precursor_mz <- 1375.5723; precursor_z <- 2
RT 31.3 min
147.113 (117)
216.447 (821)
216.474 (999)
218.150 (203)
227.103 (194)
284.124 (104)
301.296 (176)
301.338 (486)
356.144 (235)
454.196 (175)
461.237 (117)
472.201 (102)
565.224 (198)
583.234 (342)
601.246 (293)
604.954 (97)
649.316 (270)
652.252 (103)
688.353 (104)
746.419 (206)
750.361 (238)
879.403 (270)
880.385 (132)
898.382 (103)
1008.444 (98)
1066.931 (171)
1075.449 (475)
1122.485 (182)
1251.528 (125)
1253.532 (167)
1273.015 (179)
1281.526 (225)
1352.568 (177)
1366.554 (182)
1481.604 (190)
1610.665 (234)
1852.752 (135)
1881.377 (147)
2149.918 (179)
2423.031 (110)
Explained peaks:
147.113,y1
218.150,y2
227.103,int PE
284.124,int GPE
356.144,int PEE
454.196,b5-H2O
461.237,y4
472.201,b5
583.234,b6-H2O
601.246,b6
649.316,y6
750.361,y7
879.403,y8
898.382,b9
1008.444,y9
1066.931,y19-NH3²⁺
1075.449,y19²⁺
1122.485,y10
1251.528,y11
1273.015,y23-NH3²⁺
1281.526,y23²⁺
1352.568,y12
1366.554,prec-H2O²⁺
1481.604,y13
1610.665,y14
1852.752,y16
2149.918,y19
Leading candidate: TSGPEEPAENQEETENEETSTNEAK 99%
Modifications: none; Formula: C108H168N30O54; Theoretical neutral mass: 2749.1322 Da; Precursor error: -0.8 ppm; From protein: Endoplasmic reticulum junction formation protein lunapark (Lnpk, Q7TQ95); Position in protein: 379-403; Species: Mus musculus; Neutral mass: 2749.130 Da; Residues the ladder does not order: T1-S2, G3-E5, P7-E9, N10-Q11, S20-T21, N22-E23

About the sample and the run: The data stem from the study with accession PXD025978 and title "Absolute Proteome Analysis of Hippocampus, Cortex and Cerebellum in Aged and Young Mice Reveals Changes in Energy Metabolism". organism=Mus musculus. Enzymatic digestion was performed using trypsin. Acquired on Q Exactive HF with HCD.